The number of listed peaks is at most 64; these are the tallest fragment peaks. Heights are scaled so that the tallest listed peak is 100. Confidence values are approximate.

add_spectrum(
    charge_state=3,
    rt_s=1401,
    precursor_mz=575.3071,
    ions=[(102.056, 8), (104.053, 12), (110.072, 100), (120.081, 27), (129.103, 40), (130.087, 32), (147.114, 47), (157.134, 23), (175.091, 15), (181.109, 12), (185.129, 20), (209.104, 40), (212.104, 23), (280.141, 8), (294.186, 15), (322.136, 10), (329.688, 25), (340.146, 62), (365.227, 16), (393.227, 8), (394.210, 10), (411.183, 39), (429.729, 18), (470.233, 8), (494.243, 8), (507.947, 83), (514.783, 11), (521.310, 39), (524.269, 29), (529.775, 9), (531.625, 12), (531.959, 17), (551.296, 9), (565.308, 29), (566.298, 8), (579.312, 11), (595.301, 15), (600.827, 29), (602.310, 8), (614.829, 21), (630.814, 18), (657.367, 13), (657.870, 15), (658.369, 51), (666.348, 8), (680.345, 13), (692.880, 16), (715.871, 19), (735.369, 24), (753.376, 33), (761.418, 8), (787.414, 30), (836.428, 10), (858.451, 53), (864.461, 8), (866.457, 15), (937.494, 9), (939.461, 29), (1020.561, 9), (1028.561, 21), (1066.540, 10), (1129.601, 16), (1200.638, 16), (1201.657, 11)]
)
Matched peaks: y1 at 147.114, y2 at 294.186, y5 at 521.310, y6 at 658.369, y6^2 at 329.688, y7 at 787.414, y7^2 at 394.210, y8 at 858.451, y8^2 at 429.729, y10 at 1028.561, y10^2 at 514.783, y11 at 1129.601, y11^2 at 565.308, y12 at 1200.638, y12^2 at 600.827, y13^2 at 657.367, y14^2 at 692.880, y15^2 at 761.418, y15^3 at 507.947, y16^3 at 531.625, b3 at 340.146, b4 at 411.183, b5 at 524.269, b6 at 595.301, b8 at 753.376, b9 at 866.457, b10 at 937.494, b11 at 1066.540, b12^2 at 602.310, b13^2 at 630.814, b14^2 at 680.345, b15^2 at 715.871, y1-18 at 129.103, y1-17 at 130.087, b3-18 at 322.136, b8-18 at 735.369, a2 at 175.091, internal AI-28 at 157.134, internal AH-28 at 181.109, internal AI at 185.129, internal AH at 209.104, internal AHA at 280.141, internal AHAI at 393.227, imm(E) at 102.056, imm(M) at 104.053, imm(H) at 110.072, imm(F) at 120.081, y16^3 iso1 at 531.959, y13^2 iso1 at 657.870
Rank 1: MAHAIATGLAEHGVAFK 0.99
Theoretical neutral mass: 1722.8876 Da
Precursor mass error: +6.9 ppm
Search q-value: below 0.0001
Stretches of unproven order: none

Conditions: Sample conditions: material: cells; genotype: wild type; treatment: electron donor: methanol; dose: 20 mM; medium: sulfate basal medium with cobalt and vitamin B12; time: mid-exponential phase. The proteins underwent trypsin digestion. The instrument in this experiment was Orbitrap Exploris 480; ions were fragmented by HCD.